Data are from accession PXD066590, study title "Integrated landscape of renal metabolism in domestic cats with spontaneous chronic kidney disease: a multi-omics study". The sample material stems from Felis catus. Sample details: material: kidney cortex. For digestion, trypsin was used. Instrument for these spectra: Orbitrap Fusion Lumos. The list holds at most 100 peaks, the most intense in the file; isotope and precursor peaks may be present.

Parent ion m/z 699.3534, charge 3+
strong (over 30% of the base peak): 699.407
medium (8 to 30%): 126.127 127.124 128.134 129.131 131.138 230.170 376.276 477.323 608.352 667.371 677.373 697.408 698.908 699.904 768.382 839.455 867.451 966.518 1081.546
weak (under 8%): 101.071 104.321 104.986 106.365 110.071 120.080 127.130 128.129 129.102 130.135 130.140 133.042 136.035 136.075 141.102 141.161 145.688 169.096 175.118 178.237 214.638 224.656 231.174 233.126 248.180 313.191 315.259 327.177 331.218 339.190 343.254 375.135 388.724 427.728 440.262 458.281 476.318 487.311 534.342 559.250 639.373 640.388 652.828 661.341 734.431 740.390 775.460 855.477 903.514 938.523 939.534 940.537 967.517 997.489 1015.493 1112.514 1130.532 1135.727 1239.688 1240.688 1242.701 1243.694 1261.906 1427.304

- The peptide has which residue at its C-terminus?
  Lysine, written K.

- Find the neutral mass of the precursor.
  Subtract 1.00728 from the m/z and multiply the result by 3: 2095.038 Da.

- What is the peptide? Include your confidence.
  [Acetyl]-AGRLPAC[Carbamidomethyl]VVDC[Carbamidomethyl]GTGYTK[TMT6plex] (very high)

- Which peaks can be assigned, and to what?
  y_2+ 477.323, whole tag 230.170, b_8+ 867.451, y_1+ 376.276, b_10+ 1081.546, tag reporter 127.124, tag reporter 126.127, tag reporter 129.131, b_7+ 768.382, tag reporter 131.138, y_4+ 697.408, tag reporter 128.134, a_8+ 839.455, b_6+ 608.352, b_9+ 966.518, imm C(cam) 133.042, y_3+ 640.388, y_6+ 855.477, a_9+ 938.523, b_4+ 440.262, y_8+ 1130.532, imm Y 136.075, b_3+ 327.177, a_9+ M+1 939.534, a_7+ 740.390, internal PA-CO 141.102, a_9+ M+2 940.537, internal PA 169.096, tag reporter 127.130, b_9+ M+1 967.517, y_8-H2O+ 1112.514, tag reporter 130.140, y_7-H2O+ 997.489, tag reporter 130.135, internal VDC[Carbamidomethyl] 375.135, whole tag M+1 231.174, tag reporter 128.129

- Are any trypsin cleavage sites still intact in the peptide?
  After R3; 1 in total.

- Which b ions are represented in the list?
  b3, b4, b6, b7, b8, b9 and b10.

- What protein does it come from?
  Actin related protein 3 (ACTR3, A0ABI7YWM1), residues 2 to 18.

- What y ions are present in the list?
  y1, y2, y3, y4, y6 and y8.